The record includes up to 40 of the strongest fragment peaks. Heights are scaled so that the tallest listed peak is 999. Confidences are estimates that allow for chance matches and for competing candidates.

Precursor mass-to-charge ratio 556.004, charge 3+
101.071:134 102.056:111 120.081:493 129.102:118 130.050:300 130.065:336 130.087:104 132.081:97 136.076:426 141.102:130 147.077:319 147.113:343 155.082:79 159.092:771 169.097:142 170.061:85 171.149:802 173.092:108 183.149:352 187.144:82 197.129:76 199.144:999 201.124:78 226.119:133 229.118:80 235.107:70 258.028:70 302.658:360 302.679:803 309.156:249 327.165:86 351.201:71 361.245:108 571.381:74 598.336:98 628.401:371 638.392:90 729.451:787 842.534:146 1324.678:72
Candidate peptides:
- VVIPAGTWLTGPITLK [very high, 99%]
Theoretical neutral mass: 1664.9865 Da
Matched intensity: 52%
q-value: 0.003
Measured neutral mass: 1664.990 Da
Peaks accounted for:
101.071 134 unknown
102.056 111 unknown
120.081 493 unknown
129.102 118 y1-H2O+
130.050 300 unknown
130.065 336 unknown
130.087 104 y1-NH3+
132.081 97 unknown
136.076 426 unknown
141.102 130 PA-CO internal
147.077 319 unknown
147.113 343 y1+
155.082 79 GP internal
159.092 771 immonium W
169.097 142 PA internal
170.061 85 unknown
171.149 802 a2+
173.092 108 unknown
183.149 352 unknown
187.144 82 unknown
197.129 76 unknown
199.144 999 b2+
201.124 78 unknown
226.119 133 PAG internal
229.118 80 unknown
235.107 70 unknown
258.028 70 unknown
302.658 360 unknown
302.679 803 unknown
309.156 249 unknown
327.165 86 PAGT internal
351.201 71 unknown
361.245 108 y3+
571.381 74 y5+
598.336 98 unknown
628.401 371 y6+
638.392 90 b7+
729.451 787 y7+
842.534 146 y8+
1324.678 72 unknown

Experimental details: Conditions of this sample: organism: mouse gut metagenome; material: faeces. Digestion enzyme: trypsin. The measurements used Q Exactive HF as the mass spectrometer and HCD for fragmentation.